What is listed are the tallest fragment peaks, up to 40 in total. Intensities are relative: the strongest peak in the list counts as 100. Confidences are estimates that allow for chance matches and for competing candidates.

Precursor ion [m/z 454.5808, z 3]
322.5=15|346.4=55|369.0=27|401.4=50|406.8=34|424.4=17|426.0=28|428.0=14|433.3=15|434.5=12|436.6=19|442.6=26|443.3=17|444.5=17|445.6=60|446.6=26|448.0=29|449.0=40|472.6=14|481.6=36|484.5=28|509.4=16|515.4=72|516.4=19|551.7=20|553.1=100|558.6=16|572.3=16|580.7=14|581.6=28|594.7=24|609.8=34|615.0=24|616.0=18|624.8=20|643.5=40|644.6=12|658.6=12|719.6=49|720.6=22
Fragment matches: {"y5 2+": 322.5, "y3": 401.4, "y10 3+": 406.8, "b8 2+": 424.4, "p-H2O 3+": 449.0, "b9 2+": 481.6, "y8 2+": 484.5, "b5": 509.4, "y4": 515.4, "y4 iso1": 516.4, "y9 2+": 553.1, "b11 2+": 594.7, "y10 2+": 609.8, "y5": 643.5, "y5 iso1": 644.6, "b7": 719.6, "b7 iso1": 720.6}
Peptide call: SGLHNPLKNPER, 99%
Modified residues: none; Chemical formula: C58H96N20O18; Calculated monoisotopic mass: 1360.7211 Da; Error: -0.4 ppm; Share of listed intensity explained: 54%; Measured neutral mass: 1360.721 Da; Order not fixed by the main ion series: S1-G2, P6-L7, P10-E11

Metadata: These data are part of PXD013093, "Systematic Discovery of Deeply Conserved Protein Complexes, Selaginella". Biological source: Selaginella moellendorffii. Sample conditions: run type: fraction series; material: green tissue; extract: native protein extract, size exclusion chromatography; fraction: SEC fraction 20. The proteins had been digested by trypsin. Data acquired on Orbitrap Fusion Lumos. Fragment masses are of low resolution, good to about 0.5 m/z.